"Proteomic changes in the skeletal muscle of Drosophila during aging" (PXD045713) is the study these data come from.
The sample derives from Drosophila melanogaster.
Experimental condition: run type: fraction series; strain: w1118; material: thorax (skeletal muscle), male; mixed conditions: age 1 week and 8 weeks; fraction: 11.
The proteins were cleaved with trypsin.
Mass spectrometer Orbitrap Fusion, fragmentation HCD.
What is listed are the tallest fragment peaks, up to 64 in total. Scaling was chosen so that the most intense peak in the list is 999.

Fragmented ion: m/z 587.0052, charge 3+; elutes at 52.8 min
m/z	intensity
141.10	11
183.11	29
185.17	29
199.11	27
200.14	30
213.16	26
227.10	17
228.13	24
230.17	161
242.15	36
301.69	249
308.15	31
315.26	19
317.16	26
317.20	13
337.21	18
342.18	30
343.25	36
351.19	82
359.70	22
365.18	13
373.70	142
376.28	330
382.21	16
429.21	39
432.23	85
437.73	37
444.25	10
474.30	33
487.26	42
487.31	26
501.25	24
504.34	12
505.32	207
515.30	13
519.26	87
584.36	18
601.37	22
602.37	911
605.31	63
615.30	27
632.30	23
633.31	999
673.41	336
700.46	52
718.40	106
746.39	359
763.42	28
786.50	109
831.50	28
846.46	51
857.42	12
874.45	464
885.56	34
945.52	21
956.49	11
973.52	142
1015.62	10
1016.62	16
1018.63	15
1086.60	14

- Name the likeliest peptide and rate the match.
  (tmt)-SDSNIQVIAPEK(tmt)
Chance of being right: 99%

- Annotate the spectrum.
  185.17 is int VI-CO | 199.11 is int PE-CO | 200.14 is int NI-CO | 213.16 is int VI | 227.10 is int PE | 228.13 is int NI | 230.17 is tag ion | 242.15 is int IQ | 301.69 is y3++ | 317.20 is b1 | 337.21 is y4++ | 376.28 is y1 | 432.23 is b2 | 487.31 is y2-H2O | 501.25 is b3-H2O | 505.32 is y2 | 519.26 is b3 | 584.36 is y3-H2O | 602.37 is y3 | 605.31 is a4 | 615.30 is b4-H2O | 633.31 is b4 | 673.41 is y4 | 718.40 is a5 | 746.39 is b5 | 786.50 is y5 | 846.46 is a6 | 857.42 is b6-NH3 | 874.45 is b6 | 885.56 is y6 | 945.52 is a7 | 956.49 is b7-NH3 | 973.52 is b7 | 1086.60 is b8

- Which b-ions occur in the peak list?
  b1, b2, b3, b4, b5, b6, b7 and b8.

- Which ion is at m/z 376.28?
  That's y1 at m/z 376.28, in other words the last residue (K), charge 1+.

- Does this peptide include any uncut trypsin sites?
  There are none.